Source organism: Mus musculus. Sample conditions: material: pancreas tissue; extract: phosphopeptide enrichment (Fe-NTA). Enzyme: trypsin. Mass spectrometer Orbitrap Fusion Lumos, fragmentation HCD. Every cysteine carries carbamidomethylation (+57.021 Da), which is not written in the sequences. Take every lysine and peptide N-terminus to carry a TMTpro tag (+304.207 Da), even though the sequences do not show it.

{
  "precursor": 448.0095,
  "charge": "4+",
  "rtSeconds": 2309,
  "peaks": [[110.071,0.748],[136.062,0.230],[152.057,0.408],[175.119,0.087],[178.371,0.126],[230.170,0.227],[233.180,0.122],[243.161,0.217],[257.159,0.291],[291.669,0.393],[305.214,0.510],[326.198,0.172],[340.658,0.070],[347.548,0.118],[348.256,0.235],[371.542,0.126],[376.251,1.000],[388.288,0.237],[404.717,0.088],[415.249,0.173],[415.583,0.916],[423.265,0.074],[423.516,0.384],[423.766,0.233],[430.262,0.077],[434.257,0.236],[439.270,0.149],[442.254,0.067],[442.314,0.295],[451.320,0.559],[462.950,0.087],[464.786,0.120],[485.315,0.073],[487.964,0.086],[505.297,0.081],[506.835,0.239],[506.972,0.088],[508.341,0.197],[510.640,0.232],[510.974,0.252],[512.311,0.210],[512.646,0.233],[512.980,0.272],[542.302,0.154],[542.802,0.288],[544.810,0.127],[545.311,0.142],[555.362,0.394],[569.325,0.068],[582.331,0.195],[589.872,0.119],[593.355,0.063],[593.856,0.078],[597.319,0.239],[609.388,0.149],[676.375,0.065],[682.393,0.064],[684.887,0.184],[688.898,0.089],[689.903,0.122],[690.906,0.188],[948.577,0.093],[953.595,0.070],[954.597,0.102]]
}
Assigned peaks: 451.320 = y_1 +K, 442.314 = y_2(2+) +K, 506.835 = y_3(2+) +E, 555.362 = y_4(2+) +P, 376.251 = b_1 +A, 257.159 = b_2(2+) +H, 340.658 = b_3(2+) +S(+79.97), 589.872 = y_5-H3PO4(2+), 582.331 = b_3-H3PO4, 291.669 = b_3-H3PO4(2+), 404.717 = b_5-H3PO4(2+), 348.256 = a_1, 485.315 = a_2, 423.516 = p-H3PO4(4+), 110.071 = imm. H, 305.214 = intact tag, 423.766 = p-H3PO4(4+) M+1
Peptide matches:
- AHS(+79.97)PEKK - 99%
Modifications: phosphorylation on S3; Chemical formula: C58[13C]21H133N14[15N]6O23P; Calculated mass: 1788.0117 Da; Intensity explained: 42%; Backbone bonds with an ion: 6 of 6; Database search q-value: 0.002; Source protein: PHD and RING finger domain-containing protein 1 (Phrf1, A6H619); Organism: Mus musculus; Measured neutral mass: 1788.009 Da; Order not fixed by the main ion series: none